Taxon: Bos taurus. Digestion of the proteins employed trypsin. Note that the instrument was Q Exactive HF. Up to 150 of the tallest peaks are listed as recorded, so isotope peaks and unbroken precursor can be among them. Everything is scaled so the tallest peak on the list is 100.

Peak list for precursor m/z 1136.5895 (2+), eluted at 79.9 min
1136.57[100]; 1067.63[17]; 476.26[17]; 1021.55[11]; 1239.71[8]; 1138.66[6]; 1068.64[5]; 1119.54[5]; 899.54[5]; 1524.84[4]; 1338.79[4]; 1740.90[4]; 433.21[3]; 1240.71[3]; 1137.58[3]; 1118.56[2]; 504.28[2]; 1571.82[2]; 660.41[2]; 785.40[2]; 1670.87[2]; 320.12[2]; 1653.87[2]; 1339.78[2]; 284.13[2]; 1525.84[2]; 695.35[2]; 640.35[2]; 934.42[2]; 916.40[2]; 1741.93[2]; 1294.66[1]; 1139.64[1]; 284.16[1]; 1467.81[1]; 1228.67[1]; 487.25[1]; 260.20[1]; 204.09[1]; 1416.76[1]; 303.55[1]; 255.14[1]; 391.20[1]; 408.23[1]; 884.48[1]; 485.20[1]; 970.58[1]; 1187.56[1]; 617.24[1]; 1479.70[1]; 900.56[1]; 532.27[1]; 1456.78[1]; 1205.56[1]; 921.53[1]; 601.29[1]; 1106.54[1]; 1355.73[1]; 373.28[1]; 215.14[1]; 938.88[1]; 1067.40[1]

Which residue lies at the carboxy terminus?
Lysine, i.e. K.

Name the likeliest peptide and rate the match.
LGFDVSEGEVTAPAPAAC[Propionamide]LILK (confidence 90%)

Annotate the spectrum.
260.20  y2
320.12  internal GFD
373.28  y3
433.21  b4
504.28  a5
532.27  b5
601.29  b6-H2O
640.35  internal PAAC[Propionamide]LI
660.41  y5
899.54  y8
916.40  b9-H2O
934.42  b9
970.58  y9
1067.63  y10
1068.64  y10 iso1
1138.66  y11
1187.56  b12-H2O
1205.56  b12
1239.71  y12
1240.71  y12 iso1
1338.79  y13
1467.81  y14
1524.84  y15
1525.84  y15 iso1
1653.87  y16
1740.90  y17

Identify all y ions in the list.
y2, y3, y5, y8, y9, y10, y11, y12, y13, y14, y15, y16 and y17.

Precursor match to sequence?
Taking 1136.5983 as the calculated m/z, the error equals -7.8 ppm.

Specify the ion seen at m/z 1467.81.
Identity of m/z 1467.81: y14 - the last 14 residues (EVTAPAPAACLILK), charge 1+.

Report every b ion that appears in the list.
b4, b5, b9 and b12.